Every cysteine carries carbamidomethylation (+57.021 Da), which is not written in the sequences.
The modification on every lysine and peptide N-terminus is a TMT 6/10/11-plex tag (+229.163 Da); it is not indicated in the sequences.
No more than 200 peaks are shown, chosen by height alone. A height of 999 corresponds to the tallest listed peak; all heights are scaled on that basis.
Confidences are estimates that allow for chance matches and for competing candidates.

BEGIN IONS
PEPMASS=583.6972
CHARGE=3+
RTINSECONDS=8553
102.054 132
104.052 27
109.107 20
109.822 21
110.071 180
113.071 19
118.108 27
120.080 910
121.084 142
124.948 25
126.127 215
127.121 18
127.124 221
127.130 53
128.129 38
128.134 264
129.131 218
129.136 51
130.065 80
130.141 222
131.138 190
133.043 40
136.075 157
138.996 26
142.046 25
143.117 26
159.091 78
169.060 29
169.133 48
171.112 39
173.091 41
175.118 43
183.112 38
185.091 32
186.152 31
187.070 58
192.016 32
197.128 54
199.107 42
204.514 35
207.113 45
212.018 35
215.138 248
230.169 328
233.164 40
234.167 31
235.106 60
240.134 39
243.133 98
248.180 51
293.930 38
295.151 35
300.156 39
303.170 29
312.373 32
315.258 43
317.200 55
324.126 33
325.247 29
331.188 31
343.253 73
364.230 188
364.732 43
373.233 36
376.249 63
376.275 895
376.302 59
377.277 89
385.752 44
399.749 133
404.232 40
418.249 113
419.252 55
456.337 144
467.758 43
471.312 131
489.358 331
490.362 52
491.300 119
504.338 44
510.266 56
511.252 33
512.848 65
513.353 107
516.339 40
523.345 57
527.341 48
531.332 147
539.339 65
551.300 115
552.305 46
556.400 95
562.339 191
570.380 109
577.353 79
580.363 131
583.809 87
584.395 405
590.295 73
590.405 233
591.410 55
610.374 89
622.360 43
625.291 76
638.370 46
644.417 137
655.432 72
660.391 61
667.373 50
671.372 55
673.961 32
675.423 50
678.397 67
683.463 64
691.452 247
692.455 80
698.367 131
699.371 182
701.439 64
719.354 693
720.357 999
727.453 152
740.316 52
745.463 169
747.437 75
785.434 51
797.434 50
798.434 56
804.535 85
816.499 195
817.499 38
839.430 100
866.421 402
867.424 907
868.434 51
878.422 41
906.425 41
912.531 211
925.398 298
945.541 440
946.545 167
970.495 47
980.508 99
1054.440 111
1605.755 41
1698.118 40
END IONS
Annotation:
  376.28 y1
  489.36 y2
  590.41 y3
  691.45 y4
  804.54 y5
  531.33 b3
  644.42 b4
  745.46 b5
  816.50 b6
  945.54 b7
  727.45 b5-H2O
  102.05 imm(E)
  230.17 tag ion
  126.13 reporter
  127.12 reporter
  127.12 reporter
  127.13 reporter
  128.13 reporter
  128.13 reporter
  129.13 reporter
  129.14 reporter
  130.14 reporter
  131.14 reporter
  377.28 y1 isotope
  490.36 y2 isotope
  591.41 y3 isotope
  692.46 y4 isotope
  817.50 b6 isotope
  946.55 b7 isotope
Peptide: VTTLTAELTTLK (confidence 99%)
Modifications: only the fixed ones; Calculated mass: 1748.0701 Da; Precursor error: -0.2 ppm; Backbone bonds with an ion: 9 of 11; From protein: Nuclear mitotic apparatus protein 1 N-terminal hook domain-containing protein (NUMA1, A0ABI8A9V2); Location: 499-510; Taxon: Felis catus; Order not fixed by the main ion series: V1-T3

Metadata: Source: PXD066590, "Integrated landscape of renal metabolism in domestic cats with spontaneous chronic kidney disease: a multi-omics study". Material from Felis catus was analysed. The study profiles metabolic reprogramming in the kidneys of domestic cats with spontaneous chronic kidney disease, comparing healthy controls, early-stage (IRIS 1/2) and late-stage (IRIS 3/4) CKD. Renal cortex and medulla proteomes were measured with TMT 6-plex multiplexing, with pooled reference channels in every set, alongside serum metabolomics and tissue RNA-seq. The sample was digested using trypsin. The data come from Orbitrap Fusion Lumos.